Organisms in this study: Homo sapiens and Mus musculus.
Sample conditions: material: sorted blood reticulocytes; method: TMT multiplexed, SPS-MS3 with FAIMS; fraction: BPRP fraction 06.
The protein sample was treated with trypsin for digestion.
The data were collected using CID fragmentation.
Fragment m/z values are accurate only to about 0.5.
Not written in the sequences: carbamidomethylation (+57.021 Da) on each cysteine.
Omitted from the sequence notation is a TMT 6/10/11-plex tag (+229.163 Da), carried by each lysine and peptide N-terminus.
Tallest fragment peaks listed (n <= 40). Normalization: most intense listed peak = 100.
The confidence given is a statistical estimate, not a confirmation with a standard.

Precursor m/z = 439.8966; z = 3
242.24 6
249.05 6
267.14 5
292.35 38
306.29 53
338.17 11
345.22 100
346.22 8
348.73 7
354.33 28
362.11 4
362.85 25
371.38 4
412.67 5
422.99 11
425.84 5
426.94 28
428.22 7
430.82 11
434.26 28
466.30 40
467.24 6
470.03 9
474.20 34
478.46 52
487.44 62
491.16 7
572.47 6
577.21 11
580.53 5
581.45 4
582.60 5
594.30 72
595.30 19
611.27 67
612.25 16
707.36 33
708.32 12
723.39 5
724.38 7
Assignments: y2 +YR 338.17 | y3 +Q 466.30 | y4 +Q 594.30 | y5 +L 707.36 | y5 2+ 354.33 | y6 2+ +H 422.99 | y7 2+ +E 487.44 | b1 +D 345.22 | b2 +E 474.20 | b3 +H 611.27 | b3 2+ 306.29 | b4 +L 724.38 | b4 2+ 362.85 | b5 2+ +Q 426.94 | b7 2+ +QY 572.47 | y4-NH3 577.21 | precursor-H2O 3+ 434.26 | y3 isotope 467.24 | y4 isotope 595.30 | b3 isotope 612.25 | y5 isotope 708.32
Sequences that fit:
1) DEHLQQYR	99%
Chemical formula: C54[13C]4H89N16[15N]O18 | Calculated mass: 1316.6676 Da | Precursor mass error: +0.3 ppm | Explained intensity: 78% | From protein: FK506-binding protein 15 (Fkbp15, Q6P9Q6) | Protein positions: 816-823 | Protein's organism: Mus musculus | Order taken from the database: none